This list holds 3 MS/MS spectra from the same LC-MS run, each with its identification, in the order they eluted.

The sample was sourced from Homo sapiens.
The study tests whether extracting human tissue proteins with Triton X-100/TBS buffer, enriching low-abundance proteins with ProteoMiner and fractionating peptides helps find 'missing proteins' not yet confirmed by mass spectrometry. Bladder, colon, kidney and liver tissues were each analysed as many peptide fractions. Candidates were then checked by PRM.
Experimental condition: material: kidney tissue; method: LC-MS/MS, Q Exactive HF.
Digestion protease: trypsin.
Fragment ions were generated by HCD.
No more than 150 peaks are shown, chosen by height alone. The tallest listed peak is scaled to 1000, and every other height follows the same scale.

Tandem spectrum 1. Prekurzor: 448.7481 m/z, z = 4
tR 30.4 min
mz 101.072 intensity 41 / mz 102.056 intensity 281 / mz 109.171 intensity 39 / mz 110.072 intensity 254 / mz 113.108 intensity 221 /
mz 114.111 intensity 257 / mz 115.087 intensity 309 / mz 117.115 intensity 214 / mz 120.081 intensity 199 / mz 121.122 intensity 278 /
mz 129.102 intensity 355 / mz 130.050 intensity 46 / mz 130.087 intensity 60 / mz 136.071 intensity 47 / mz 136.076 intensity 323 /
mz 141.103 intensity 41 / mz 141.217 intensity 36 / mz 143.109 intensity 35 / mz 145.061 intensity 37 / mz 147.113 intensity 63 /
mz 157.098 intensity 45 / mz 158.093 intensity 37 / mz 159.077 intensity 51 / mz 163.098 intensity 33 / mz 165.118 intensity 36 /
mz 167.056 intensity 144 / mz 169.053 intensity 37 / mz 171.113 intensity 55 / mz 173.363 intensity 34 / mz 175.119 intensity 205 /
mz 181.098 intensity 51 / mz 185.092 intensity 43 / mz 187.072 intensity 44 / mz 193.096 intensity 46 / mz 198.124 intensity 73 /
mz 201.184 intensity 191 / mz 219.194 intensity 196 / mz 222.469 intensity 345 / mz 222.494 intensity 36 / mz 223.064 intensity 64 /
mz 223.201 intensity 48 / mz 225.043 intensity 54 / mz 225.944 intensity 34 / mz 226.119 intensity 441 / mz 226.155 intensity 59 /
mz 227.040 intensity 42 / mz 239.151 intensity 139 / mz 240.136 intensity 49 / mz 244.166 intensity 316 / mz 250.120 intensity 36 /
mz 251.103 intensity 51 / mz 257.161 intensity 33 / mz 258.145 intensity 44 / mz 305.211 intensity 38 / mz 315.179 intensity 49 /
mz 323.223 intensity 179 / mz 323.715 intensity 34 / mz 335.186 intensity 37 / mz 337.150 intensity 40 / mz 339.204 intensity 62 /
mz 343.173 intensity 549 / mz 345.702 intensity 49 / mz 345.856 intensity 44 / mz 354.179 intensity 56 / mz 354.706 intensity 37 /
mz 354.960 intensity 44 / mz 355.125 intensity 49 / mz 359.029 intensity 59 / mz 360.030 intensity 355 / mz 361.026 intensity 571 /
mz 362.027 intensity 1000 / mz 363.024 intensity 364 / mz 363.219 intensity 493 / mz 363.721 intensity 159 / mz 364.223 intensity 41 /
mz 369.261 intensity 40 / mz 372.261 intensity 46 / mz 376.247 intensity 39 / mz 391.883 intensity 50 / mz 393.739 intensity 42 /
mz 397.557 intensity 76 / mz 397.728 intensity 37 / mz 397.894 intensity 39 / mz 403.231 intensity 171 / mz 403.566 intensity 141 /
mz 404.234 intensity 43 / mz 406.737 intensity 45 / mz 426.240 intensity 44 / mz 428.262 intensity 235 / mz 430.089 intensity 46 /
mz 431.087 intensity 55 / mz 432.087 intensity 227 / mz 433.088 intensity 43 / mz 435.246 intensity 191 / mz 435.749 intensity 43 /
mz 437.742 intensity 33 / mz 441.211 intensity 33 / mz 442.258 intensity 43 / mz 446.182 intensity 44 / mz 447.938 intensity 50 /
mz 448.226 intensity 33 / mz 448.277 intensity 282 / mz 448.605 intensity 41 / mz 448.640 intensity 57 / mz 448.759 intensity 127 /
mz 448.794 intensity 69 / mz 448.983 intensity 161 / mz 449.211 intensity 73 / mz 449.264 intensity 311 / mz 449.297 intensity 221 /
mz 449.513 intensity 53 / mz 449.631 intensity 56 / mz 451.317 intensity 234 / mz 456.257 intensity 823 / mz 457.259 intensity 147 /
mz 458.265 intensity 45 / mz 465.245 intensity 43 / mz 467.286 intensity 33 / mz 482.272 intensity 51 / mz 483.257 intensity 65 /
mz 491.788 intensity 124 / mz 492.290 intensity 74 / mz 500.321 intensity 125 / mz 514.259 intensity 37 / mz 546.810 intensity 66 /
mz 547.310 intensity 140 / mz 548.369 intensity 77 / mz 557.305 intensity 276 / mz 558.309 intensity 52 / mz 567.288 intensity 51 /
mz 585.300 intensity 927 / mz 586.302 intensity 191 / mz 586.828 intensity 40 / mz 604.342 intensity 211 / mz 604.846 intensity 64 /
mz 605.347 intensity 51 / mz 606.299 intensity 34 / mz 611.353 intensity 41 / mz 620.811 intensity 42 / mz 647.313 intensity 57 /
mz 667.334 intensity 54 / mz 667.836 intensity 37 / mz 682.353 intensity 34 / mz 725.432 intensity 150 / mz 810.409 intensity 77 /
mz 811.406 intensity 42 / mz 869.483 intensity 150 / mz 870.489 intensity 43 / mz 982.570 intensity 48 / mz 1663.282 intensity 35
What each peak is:
  101.072 immonium Q
  102.056 immonium E
  129.102 y(1)-H2O
  130.087 y(1)-NH3
  147.113 y(1)
  226.155 y(2)-H2O
  240.136 int. LGS-H2O
  244.166 y(2)
  258.145 int. LGS
  315.179 a(3)
  339.204 int. PQL
  343.173 b(3)
  354.179 int. PQQ
  354.706 y(6)-NH3(2+)
  363.219 y(6)(2+)
  363.721 y(6)(2+)+i
  364.223 y(6)(2+)+2i
  372.261 y(3)
  397.728 y(7)-H2O(2+)
  403.231 y(11)(3+)
  403.566 y(11)(3+)+i
  406.737 y(7)(2+)
  426.240 y(8)-H2O(2+)
  428.262 a(4)
  435.246 y(8)(2+)
  435.749 y(8)(2+)+i
  441.211 int. SPQQ
  456.257 b(4)
  457.259 b(4)+i
  458.265 b(4)+2i
  482.272 int. PQQK
  483.257 int. PQLGS
  491.788 y(9)(2+)
  492.290 y(9)(2+)+i
  500.321 y(4)
  546.810 y(10)-H2O(2+)
  547.310 y(10)-NH3(2+)
  557.305 a(5)
  558.309 a(5)+i
  567.288 b(5)-H2O
  585.300 b(5)
  586.302 b(5)+i
  604.342 y(11)(2+)
  604.846 y(11)(2+)+i
  605.347 y(11)(2+)+2i
  611.353 y(5)-NH3
  682.353 b(6)
  725.432 y(6)
  810.409 b(7)
  811.406 b(7)+i
  869.483 y(8)
  870.489 y(8)+i
  982.570 y(9)
Rank 1: RGELEPQLGSPQQKPK
Confidence in the match: confident, 99%

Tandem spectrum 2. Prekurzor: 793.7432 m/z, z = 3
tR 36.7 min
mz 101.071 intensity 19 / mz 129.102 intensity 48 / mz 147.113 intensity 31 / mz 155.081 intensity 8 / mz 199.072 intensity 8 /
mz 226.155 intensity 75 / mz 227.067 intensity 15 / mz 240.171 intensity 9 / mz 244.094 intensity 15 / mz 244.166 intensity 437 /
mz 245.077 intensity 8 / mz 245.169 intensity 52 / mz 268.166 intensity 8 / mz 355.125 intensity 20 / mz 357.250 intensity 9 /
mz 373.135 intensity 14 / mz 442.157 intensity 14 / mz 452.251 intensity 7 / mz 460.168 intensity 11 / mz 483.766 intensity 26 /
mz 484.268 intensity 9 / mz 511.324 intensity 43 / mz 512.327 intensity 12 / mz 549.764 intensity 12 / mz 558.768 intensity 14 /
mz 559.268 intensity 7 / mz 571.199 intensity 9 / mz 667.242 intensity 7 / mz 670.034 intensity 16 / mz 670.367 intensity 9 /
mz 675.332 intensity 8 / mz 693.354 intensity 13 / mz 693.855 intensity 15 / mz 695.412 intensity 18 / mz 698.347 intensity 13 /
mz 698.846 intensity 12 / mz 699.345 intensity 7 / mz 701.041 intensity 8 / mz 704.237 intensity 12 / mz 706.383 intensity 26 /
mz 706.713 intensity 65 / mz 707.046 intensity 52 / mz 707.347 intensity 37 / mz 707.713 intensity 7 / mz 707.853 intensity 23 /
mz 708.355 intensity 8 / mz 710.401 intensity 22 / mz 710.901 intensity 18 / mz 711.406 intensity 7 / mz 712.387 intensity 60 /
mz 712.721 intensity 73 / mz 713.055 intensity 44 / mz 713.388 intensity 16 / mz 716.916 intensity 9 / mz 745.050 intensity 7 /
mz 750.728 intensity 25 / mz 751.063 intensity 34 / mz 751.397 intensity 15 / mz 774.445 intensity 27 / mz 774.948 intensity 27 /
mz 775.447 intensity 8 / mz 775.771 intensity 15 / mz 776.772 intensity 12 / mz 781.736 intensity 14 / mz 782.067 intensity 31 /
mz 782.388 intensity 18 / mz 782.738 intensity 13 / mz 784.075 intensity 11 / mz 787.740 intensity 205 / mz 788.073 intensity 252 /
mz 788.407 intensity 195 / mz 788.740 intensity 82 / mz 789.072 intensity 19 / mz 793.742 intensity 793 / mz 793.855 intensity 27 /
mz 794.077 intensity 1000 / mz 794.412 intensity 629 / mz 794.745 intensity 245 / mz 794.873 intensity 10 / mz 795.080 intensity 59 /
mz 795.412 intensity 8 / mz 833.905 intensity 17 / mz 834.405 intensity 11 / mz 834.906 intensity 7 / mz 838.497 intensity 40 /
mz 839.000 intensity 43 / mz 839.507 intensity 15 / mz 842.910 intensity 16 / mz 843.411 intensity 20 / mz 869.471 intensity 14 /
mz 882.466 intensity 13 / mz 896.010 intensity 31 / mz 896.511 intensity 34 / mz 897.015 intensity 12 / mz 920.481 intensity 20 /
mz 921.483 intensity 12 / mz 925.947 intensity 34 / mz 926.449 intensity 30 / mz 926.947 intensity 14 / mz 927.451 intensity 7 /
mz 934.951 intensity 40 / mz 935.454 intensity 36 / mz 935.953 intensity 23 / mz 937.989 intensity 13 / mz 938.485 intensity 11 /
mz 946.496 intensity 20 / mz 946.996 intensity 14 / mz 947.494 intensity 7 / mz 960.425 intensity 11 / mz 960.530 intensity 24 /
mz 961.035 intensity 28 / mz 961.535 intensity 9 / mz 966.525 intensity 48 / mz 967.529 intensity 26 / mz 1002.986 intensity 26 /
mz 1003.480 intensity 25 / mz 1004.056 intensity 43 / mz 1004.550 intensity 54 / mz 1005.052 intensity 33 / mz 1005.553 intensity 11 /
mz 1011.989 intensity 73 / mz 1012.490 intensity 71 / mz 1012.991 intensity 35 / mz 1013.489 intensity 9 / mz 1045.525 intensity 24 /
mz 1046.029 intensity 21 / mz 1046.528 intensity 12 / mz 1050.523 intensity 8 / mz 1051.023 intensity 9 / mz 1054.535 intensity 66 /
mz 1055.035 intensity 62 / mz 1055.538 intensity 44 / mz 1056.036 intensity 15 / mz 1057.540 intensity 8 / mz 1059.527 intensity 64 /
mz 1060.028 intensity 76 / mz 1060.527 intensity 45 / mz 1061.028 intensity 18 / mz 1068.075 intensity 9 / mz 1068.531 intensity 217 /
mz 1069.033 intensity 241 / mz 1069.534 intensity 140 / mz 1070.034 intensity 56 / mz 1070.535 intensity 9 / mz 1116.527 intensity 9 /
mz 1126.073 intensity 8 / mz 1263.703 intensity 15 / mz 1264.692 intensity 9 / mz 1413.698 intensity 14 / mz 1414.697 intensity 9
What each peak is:
  101.071 immonium Q
  129.102 y(1)-H2O
  147.113 y(1)
  155.081 int. PG
  226.155 y(2)-H2O
  227.067 b(2)-H2O
  244.094 int. DQ
  244.166 y(2)
  245.077 b(2)
  245.169 y(2)+i
  268.166 int. PGL
  355.125 b(3)-H2O
  357.250 y(3)
  373.135 b(3)
  442.157 b(4)-H2O
  452.251 int. PSPGL
  460.168 b(4)
  483.766 y(10)(2+)
  484.268 y(10)(2+)+i
  511.324 y(5)
  512.327 y(5)+i
  549.764 b(9)-H2O(2+)
  558.768 b(9)(2+)
  559.268 b(9)(2+)+i
  571.199 b(5)-H2O
  695.412 y(7)
  698.347 b(12)-H2O(2+)
  698.846 b(12)-H2O(2+)+i
  699.345 b(12)-H2O(2+)+2i
  704.237 b(6)
  707.347 b(12)(2+)
  707.853 b(12)(2+)+i
  708.355 b(12)(2+)+2i
  710.401 y(14)(2+)
  710.901 y(14)(2+)+i
  711.406 y(14)(2+)+2i
  712.387 y(20)(3+)
  712.721 y(20)(3+)+i
  713.055 y(20)(3+)+2i
  713.388 y(20)(3+)+3i
  750.728 y(21)(3+)
  751.063 y(21)(3+)+i
  751.397 y(21)(3+)+2i
  774.445 y(15)(2+)
  774.948 y(15)(2+)+i
  775.447 y(15)(2+)+2i
  787.740 precursor-H2O(3+)
  788.073 precursor-H2O(3+)+i
  788.407 precursor-H2O(3+)+2i
  788.740 precursor-H2O(3+)+3i
  793.742 precursor(3+)
  794.077 precursor(3+)+i
  794.412 precursor(3+)+2i
  794.745 precursor(3+)+3i
  833.905 b(15)-H2O(2+)
  834.405 b(15)-H2O(2+)+i
  834.906 b(15)-H2O(2+)+2i
  838.497 y(16)(2+)
  839.000 y(16)(2+)+i
  839.507 y(16)(2+)+2i
  842.910 b(15)(2+)
  843.411 b(15)(2+)+i
  869.471 y(9)
  896.010 y(17)(2+)
  896.511 y(17)(2+)+i
  897.015 y(17)(2+)+2i
  925.947 b(17)-H2O(2+)
  926.449 b(17)-H2O(2+)+i
  926.947 b(17)-H2O(2+)+2i
  927.451 b(17)-H2O(2+)+3i
  934.951 b(17)(2+)
  935.454 b(17)(2+)+i
  935.953 b(17)(2+)+2i
  960.425 b(8)
  960.530 y(18)(2+)
  961.035 y(18)(2+)+i
  961.535 y(18)(2+)+2i
  966.525 y(10)
  967.529 y(10)+i
  1002.986 b(19)-H2O(2+)
  1003.480 b(19)-H2O(2+)+i
  1004.056 y(19)(2+)
  1004.550 y(19)(2+)+i
  1005.052 y(19)(2+)+2i
  1005.553 y(19)(2+)+3i
  1011.989 b(19)(2+)
  1012.490 b(19)(2+)+i
  1012.991 b(19)(2+)+2i
  1013.489 b(19)(2+)+3i
  1059.527 b(20)-H2O(2+)
  1060.028 b(20)-H2O(2+)+i
  1060.527 b(20)-H2O(2+)+2i
  1061.028 b(20)-H2O(2+)+3i
  1068.075 y(20)(2+)
  1068.531 b(20)(2+)
  1069.033 b(20)(2+)+i
  1069.534 b(20)(2+)+2i
  1070.034 b(20)(2+)+3i
  1116.527 b(9)
  1263.703 y(13)
  1413.698 b(12)
  1414.697 b(12)+i
Rank 1: EDQSEDKKRPSLPSSPSPGLPK
Confidence in the match: confident, 99%

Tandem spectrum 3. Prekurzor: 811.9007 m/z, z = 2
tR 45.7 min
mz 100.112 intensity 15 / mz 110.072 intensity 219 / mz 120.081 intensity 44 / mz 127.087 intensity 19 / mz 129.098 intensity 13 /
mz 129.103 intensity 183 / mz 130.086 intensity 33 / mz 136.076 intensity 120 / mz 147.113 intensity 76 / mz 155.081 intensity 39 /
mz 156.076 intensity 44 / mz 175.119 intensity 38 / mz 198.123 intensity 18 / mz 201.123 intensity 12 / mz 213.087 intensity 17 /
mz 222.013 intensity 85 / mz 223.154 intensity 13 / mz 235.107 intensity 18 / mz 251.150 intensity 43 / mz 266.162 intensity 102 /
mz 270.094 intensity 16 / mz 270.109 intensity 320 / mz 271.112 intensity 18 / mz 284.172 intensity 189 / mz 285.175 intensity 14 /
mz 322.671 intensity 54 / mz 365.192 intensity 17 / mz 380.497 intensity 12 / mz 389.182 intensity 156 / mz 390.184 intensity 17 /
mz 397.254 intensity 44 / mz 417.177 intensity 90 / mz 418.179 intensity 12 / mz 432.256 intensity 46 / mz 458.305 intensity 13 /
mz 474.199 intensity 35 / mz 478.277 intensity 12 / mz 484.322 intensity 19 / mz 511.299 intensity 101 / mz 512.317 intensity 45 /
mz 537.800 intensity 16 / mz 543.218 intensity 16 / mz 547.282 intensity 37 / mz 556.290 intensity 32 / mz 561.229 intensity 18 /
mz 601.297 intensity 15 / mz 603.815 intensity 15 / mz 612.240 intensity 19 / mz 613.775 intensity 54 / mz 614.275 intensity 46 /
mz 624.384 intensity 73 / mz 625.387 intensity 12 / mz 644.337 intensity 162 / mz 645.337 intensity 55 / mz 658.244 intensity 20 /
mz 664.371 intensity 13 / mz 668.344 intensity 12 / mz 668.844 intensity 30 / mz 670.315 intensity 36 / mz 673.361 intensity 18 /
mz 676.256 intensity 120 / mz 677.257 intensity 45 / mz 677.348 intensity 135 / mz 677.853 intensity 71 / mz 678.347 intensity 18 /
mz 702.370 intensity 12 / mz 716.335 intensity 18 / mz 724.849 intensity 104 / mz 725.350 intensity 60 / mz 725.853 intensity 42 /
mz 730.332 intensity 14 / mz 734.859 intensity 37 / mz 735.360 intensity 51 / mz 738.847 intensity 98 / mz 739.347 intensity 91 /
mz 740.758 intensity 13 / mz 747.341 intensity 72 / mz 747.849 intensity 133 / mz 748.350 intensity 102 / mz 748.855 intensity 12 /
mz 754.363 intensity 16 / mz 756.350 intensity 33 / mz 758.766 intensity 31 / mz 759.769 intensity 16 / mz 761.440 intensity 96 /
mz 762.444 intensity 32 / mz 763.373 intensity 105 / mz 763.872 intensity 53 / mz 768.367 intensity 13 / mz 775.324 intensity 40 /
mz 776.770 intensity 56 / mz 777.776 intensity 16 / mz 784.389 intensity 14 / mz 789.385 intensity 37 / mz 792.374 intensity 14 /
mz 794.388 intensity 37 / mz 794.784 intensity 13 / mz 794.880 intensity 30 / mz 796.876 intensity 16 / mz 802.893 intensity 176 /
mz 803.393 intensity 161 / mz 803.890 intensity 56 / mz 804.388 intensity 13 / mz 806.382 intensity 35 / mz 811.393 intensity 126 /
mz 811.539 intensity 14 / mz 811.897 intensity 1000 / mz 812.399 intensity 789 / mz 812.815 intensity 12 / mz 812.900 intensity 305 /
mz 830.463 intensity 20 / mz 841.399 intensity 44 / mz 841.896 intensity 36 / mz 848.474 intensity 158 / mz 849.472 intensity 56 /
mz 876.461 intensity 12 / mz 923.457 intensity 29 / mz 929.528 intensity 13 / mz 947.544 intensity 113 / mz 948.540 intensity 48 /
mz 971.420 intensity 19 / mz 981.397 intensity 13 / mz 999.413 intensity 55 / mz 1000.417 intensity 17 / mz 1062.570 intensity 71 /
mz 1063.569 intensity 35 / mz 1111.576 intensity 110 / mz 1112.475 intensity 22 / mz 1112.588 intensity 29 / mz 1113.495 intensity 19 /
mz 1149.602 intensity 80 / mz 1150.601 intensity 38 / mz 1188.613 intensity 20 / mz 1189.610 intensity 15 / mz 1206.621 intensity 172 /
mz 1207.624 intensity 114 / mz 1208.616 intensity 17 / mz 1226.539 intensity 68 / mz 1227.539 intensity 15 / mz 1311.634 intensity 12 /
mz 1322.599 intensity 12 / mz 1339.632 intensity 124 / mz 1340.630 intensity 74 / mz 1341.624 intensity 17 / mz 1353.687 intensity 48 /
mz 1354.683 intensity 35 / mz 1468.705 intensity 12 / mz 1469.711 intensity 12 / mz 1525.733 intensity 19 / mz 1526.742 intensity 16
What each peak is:
  110.072 immonium H
  120.081 immonium F
  127.087 a(2)
  129.103 y(1)-H2O
  130.086 y(1)-NH3
  147.113 y(1)
  155.081 b(2)
  223.154 int. HL-CO
  251.150 int. HL
  266.162 y(2)-H2O
  270.109 b(3)
  271.112 b(3)+i
  284.172 y(2)
  285.175 y(2)+i
  365.192 int. HLN
  389.182 a(4)
  390.184 a(4)+i
  397.254 y(3)
  417.177 b(4)
  418.179 b(4)+i
  474.199 b(5)
  478.277 int. HLNL
  511.299 y(4)
  543.218 b(6)-H2O
  561.229 b(6)
  603.815 y(11)(2+)
  613.775 b(12)(2+)
  614.275 b(12)(2+)+i
  624.384 y(5)
  625.387 y(5)+i
  658.244 b(7)-H2O
  668.344 y(12)-H2O(2+)
  670.315 b(13)(2+)
  676.256 b(7)
  677.257 b(7)+i
  677.348 y(12)(2+)
  677.853 y(12)(2+)+i
  730.332 b(14)-NH3(2+)
  734.859 y(13)(2+)
  735.360 y(13)(2+)+i
  738.847 b(14)(2+)
  739.347 b(14)(2+)+i
  754.363 y(14)-H2O(2+)
  761.440 y(6)
  762.444 y(6)+i
  763.373 y(14)(2+)
  763.872 y(14)(2+)+i
  775.324 b(8)
  802.893 precursor-H2O(2+)
  803.393 precursor-H2O(2+)+i
  803.890 precursor-H2O(2+)+2i
  804.388 precursor-H2O(2+)+3i
  811.897 precursor(2+)
  812.399 precursor(2+)+i
  812.900 precursor(2+)+2i
  830.463 y(7)-H2O
  848.474 y(7)
  849.472 y(7)+i
  929.528 y(8)-H2O
  947.544 y(8)
  948.540 y(8)+i
  971.420 a(10)
  981.397 b(10)-H2O
  999.413 b(10)
  1000.417 b(10)+i
  1062.570 y(9)
  1063.569 y(9)+i
  1149.602 y(10)
  1150.601 y(10)+i
  1188.613 y(11)-H2O
  1189.610 y(11)-H2O+i
  1206.621 y(11)
  1207.624 y(11)+i
  1226.539 b(12)
  1227.539 b(12)+i
  1311.634 a(13)
  1322.599 b(13)-NH3
  1339.632 b(13)
  1340.630 b(13)+i
  1341.624 b(13)+2i
  1353.687 y(12)
  1354.683 y(12)+i
  1468.705 y(13)
  1469.711 y(13)+i
  1525.733 y(14)
  1526.742 y(14)+i
Rank 1: PGDFGSDVSHLNLHK
Confidence in the match: confident, 99%